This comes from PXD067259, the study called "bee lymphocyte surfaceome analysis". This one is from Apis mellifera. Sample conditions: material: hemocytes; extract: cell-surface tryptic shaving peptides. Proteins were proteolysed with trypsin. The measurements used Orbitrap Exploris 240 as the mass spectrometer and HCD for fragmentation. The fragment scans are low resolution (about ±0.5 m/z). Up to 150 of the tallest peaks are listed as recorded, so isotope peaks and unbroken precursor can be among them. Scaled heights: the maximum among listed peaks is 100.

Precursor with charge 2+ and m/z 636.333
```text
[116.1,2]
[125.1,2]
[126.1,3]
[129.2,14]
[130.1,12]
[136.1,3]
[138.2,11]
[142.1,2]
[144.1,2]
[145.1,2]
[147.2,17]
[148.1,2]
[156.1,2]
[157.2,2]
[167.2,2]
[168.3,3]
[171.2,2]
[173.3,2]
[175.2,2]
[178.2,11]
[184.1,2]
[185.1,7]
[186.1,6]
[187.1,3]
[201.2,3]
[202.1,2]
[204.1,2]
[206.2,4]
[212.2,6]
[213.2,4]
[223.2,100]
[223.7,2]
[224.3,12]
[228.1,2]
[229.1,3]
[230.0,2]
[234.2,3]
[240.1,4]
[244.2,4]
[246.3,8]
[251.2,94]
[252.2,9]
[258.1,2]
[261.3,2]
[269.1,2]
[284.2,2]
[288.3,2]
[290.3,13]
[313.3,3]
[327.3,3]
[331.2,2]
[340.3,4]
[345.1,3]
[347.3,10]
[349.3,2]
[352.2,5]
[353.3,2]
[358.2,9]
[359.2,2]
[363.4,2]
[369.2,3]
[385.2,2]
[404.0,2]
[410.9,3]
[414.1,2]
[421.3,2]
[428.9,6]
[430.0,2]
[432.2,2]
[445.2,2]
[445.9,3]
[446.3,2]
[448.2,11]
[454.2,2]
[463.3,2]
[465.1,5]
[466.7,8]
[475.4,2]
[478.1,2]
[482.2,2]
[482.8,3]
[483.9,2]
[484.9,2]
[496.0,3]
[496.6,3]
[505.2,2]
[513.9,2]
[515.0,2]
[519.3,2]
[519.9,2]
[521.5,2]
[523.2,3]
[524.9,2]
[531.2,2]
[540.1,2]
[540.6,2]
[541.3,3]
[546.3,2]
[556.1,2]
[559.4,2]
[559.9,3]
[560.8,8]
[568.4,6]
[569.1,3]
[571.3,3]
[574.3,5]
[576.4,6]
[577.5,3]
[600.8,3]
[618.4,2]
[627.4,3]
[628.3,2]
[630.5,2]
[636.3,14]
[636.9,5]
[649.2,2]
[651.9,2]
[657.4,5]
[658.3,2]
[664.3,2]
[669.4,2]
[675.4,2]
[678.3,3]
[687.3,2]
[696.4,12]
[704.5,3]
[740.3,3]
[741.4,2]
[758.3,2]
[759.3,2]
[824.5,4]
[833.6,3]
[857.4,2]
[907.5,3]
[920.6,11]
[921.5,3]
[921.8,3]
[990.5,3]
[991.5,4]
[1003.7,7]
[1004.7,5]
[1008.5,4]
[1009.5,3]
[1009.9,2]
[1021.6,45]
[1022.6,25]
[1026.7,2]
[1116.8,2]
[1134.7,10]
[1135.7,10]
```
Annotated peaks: 223.2 a2, 251.2 b2, 1021.6 y9, 1022.6 y9 iso1, 147.2 y1, 129.2 y1-H2O, 696.4 b6, 448.2 y4, 920.6 y8, 1134.7 y10, 347.3 y3, 246.3 y2, 568.4 b5, 576.4 y5, 352.2 b3, 824.5 b7, 1008.5 b9-H2O, 921.5 y8 iso1, 907.5 b8-H2O, 577.5 y5 iso1, 833.6 y7, 704.5 y6, 421.3 b4-H2O, 1026.7 b9
Rank 1: HLTSEQQTTVK
Confidence: very strong
Elemental formula: C53H90N16O20; Theoretical neutral mass: 1270.6517 Da; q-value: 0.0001; Source protein: Prohibitin-2 (551944, A0A7M7RB08); Location: 309-319; Protein's organism: Apis mellifera